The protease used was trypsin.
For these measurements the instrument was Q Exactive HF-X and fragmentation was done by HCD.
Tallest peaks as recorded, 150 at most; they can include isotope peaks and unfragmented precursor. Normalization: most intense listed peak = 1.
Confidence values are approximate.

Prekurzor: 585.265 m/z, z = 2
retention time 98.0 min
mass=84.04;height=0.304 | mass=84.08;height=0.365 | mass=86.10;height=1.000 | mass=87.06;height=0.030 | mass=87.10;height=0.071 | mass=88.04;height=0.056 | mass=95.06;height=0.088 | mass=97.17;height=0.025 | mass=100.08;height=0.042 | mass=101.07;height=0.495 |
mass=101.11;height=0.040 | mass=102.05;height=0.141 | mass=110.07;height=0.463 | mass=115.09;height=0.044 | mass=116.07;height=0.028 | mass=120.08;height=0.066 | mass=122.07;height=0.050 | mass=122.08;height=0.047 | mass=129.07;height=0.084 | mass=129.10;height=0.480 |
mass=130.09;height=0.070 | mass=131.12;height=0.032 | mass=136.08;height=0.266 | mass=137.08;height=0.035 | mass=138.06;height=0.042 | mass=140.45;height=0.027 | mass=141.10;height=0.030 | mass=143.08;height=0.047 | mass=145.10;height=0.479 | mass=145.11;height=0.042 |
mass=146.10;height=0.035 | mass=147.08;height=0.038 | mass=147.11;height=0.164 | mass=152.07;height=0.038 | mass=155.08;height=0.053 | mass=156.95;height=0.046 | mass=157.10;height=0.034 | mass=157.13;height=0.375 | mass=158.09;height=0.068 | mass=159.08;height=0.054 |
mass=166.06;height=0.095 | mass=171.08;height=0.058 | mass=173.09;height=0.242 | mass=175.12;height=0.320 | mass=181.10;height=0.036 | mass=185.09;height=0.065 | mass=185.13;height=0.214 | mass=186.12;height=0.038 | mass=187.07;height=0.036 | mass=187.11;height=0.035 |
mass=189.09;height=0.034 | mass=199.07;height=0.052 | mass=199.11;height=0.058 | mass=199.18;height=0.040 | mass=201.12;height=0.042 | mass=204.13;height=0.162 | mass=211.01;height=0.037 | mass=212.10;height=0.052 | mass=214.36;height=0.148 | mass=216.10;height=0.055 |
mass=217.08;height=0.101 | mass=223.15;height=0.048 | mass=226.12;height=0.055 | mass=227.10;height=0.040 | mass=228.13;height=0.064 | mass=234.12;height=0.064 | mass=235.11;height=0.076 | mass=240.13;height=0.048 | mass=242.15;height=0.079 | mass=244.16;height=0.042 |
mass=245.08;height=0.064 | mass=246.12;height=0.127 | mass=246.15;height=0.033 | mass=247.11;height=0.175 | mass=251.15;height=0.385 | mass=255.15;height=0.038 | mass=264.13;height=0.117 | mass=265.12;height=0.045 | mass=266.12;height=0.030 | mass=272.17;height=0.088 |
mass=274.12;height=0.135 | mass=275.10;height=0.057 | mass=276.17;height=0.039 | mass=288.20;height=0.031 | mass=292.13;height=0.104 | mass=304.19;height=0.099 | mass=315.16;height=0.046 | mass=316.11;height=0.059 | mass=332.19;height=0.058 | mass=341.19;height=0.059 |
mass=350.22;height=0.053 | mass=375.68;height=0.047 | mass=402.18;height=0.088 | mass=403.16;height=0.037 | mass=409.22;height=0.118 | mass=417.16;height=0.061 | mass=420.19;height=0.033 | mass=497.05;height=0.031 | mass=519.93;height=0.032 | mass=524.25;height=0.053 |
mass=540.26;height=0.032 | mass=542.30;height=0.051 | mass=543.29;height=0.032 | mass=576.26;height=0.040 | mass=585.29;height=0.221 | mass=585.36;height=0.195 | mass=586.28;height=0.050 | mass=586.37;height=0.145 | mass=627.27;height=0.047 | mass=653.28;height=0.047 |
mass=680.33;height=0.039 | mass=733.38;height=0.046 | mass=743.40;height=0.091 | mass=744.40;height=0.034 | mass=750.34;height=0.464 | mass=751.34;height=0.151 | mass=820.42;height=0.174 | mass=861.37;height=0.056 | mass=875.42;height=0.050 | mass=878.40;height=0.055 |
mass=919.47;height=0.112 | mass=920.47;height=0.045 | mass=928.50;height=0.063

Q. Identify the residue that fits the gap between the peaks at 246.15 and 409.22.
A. The difference is 163.07, which corresponds to tyrosine (Y), residue mass 163.06.

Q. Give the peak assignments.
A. a1 at 101.07; y6 at 750.34; y1 at 175.12; Imm-E-H2O at 84.04; Imm-Y at 136.08; y6 isotope at 751.34; Imm-E at 102.05; b2-H2O at 274.12; y3 at 409.22; a2 at 264.13; b2 at 292.13; b3-H2O at 402.18; y1-NH3 at 158.09; b2-NH3 at 275.10; Imm-D at 88.04; y7-NH3 at 861.37; y7 at 878.40; y4 at 524.25; y5 at 653.28; y6 2+ at 375.68; precursor-H2O 2+ at 576.26; b3-NH3 at 403.16; Imm-Y isotope at 137.08; b3 at 420.19; y2 at 246.15

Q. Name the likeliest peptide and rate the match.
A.
1. QYQPEDYAR, 99%

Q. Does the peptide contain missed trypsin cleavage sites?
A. Missed sites: 0.

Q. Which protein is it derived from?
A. Disks large homolog 2 (Dlg2, Q91XM9, Mus musculus), residues 499 to 507 (not unique: other genes encoding it, 1).

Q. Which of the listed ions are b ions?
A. b2 and b3.